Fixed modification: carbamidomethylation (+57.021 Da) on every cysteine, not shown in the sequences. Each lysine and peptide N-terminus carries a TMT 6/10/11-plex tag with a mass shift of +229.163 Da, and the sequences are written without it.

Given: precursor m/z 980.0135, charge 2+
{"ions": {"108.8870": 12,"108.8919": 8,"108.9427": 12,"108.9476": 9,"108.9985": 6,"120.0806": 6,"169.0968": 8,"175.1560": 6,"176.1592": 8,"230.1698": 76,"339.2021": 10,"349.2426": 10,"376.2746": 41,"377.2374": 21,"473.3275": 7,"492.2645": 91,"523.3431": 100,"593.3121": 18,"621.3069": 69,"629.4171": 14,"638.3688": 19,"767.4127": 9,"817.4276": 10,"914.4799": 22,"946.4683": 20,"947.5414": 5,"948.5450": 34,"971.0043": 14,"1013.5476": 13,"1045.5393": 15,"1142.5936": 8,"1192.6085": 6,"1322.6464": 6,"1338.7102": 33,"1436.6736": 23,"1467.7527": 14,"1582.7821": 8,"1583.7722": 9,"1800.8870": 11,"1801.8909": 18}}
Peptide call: FDEPVEVFEDFK (prob. 0.99)
Chemical formula: C87[13C]8H137N15[15N]2O27
Mass error: +2.3 ppm
Cleavages seen: 10 of 11
Taxon: Oceanidesulfovibrio marinus
Precursor neutral mass: 1958.012 Da
Peak labels: {"120.0806": "imm F", "230.1698": "whole tag", "349.2426": "a1", "376.2746": "y1", "377.2374": "b1", "492.2645": "b2", "523.3431": "y2", "593.3121": "a3", "621.3069": "b3", "638.3688": "y3", "767.4127": "y4", "817.4276": "b5", "914.4799": "y5", "946.4683": "b6", "971.0043": "prec-18^2", "1013.5476": "y6", "1045.5393": "b7", "1142.5936": "y7", "1192.6085": "b8", "1338.7102": "y9", "1436.6736": "b10", "1467.7527": "y10", "1582.7821": "y11", "1583.7722": "y11 M+1"}

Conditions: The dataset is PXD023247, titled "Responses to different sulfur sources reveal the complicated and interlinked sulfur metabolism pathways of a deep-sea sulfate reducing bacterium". The sample derives from Oceanidesulfovibrio marinus. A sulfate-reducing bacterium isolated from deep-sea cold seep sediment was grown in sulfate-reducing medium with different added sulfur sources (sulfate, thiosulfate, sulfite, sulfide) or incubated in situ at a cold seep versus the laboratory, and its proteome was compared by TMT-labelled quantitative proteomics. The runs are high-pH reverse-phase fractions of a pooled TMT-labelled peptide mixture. The proteins had been digested by trypsin. Tandem mass spectra were obtained on Q Exactive Plus by means of HCD fragmentation.